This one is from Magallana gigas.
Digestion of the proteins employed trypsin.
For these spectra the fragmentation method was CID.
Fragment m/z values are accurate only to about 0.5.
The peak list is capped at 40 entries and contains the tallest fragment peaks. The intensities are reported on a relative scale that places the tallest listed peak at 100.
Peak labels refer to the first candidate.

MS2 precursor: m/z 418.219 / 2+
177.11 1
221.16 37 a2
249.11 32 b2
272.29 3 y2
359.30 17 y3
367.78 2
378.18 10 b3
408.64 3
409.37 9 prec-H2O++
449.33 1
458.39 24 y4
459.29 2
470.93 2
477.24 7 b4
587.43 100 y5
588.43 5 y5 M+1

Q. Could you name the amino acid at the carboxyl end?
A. It is arginine (R).

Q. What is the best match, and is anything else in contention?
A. TFEVSPR - near certain

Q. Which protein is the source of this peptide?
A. Fibropellin-1 (A0A8W8JHD7), residues 1233 to 1239 (not unique: other genes encoding it, 1).

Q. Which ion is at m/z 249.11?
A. m/z 249.11 represents b2, namely the first 2 residues (TF), charge 1+.

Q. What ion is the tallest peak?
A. The signal at m/z 587.43 corresponds to y5, namely the last 5 residues (EVSPR), charge 1+.